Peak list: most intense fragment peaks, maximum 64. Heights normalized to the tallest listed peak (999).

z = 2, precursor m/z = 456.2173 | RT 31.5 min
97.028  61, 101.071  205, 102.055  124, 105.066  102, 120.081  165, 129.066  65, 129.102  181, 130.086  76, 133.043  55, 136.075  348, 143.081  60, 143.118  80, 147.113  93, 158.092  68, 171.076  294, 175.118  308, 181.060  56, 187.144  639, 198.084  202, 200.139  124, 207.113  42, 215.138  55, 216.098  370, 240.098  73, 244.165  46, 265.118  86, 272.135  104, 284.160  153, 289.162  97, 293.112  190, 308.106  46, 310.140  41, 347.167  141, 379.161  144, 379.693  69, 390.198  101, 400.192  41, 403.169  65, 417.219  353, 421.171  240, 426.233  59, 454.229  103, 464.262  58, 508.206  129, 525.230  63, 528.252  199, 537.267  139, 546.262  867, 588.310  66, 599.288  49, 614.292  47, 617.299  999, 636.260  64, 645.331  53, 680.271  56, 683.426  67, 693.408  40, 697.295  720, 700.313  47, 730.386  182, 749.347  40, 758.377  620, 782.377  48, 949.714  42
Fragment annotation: {"y1 +K": 147.113, "y3 +NE": 390.198, "y4 +F": 537.267, "y5 +C[+57.0215]": 697.295, "b2 +TL": 215.138, "y1-H2O": 129.102, "y1-NH3": 130.086, "y5-NH3": 680.271, "a2": 187.144, "E immonium": 102.055, "F immonium": 120.081, "C(cam) immonium": 133.043}
Match: TLC[+57.0215]FNEK
How sure: strong, 95%
Modified residues: carbamidomethylation on C3
Monoisotopic mass: 910.4219 Da
Backbone bonds with an ion: 4 of 6
Observed mass: 910.420 Da

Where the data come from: Sample: Schistosoma mansoni. Recorded for this sample: material: esophageal fragment of adult worm; time: adult, 45 days after mouse infection. Proteins were cut into peptides with trypsin. Run on Q Exactive HF.